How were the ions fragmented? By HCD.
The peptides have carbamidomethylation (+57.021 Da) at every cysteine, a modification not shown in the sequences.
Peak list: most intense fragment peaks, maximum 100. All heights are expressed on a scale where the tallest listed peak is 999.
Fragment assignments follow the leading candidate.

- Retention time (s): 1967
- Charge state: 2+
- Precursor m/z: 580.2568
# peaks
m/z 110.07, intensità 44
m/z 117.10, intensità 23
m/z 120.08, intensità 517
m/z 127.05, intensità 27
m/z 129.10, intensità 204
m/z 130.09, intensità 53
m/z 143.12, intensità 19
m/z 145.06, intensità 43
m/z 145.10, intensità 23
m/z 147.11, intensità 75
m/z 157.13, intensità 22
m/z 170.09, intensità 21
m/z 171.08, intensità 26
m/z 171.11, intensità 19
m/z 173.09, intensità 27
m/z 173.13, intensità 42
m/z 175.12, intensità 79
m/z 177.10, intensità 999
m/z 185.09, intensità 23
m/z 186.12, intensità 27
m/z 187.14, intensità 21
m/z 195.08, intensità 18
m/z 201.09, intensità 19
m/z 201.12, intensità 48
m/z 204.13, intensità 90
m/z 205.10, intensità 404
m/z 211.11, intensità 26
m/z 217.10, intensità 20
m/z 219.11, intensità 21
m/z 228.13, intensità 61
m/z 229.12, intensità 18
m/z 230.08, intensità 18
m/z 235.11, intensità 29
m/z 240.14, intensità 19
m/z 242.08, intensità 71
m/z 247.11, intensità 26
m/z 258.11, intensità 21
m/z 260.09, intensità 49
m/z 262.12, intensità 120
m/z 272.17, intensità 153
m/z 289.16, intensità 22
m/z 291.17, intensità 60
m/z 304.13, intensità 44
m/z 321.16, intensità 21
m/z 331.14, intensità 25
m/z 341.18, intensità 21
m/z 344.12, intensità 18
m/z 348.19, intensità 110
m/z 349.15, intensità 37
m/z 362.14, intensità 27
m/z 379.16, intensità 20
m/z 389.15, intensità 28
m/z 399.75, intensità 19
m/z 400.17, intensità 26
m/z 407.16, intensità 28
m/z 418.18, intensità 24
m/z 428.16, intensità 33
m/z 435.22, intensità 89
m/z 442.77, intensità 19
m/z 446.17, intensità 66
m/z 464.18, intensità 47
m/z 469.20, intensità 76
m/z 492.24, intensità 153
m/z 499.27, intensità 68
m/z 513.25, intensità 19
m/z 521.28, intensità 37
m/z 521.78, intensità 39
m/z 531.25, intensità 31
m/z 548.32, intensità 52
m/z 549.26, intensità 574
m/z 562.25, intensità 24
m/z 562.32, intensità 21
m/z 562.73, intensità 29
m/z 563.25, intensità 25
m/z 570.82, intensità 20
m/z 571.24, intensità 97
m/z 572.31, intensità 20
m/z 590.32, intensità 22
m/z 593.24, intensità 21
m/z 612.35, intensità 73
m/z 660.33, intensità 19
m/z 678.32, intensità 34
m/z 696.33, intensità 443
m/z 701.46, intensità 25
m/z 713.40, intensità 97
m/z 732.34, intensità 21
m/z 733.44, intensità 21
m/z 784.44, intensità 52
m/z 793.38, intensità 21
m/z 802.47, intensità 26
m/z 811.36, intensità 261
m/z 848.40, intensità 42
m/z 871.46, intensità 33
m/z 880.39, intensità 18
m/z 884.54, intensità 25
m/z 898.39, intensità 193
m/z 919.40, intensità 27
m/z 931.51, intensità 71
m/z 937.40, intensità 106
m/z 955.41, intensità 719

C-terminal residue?
Lysine (K)

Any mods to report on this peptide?
No, nothing to report.

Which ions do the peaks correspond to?
y1 (147.11) | y2 (204.13) | y3 (291.17) | y4 (348.19) | y5 (435.22) | y6 (492.24) | y7 (549.26) | y8 (696.33) | y9 (811.36) | y10 (898.39) | y11 (955.41) | b2 (205.10) | b3 (262.12) | b4 (349.15) | b5 (464.18) | y1-H2O (129.10) | y1-NH3 (130.09) | y2-H2O (186.12) | y7-H2O (531.25) | y8-H2O (678.32) | y11-H2O (937.40) | y11-H2O²⁺ (469.20) | b4-H2O (331.14) | b5-H2O (446.17) | b6-H2O (593.24) | a2 (177.10) | a4 (321.16) | parent-H2O²⁺ (571.24) | internal-GS-H2O (127.05) | internal-GS (145.06) | internal-GSD-H2O (242.08) | internal-GSD (260.09) | internal-FGSD (407.16) | F immonium (120.08)

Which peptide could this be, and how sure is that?
GFGSDFGGSGSGK
Estimated probability: 99%
Other candidates: none close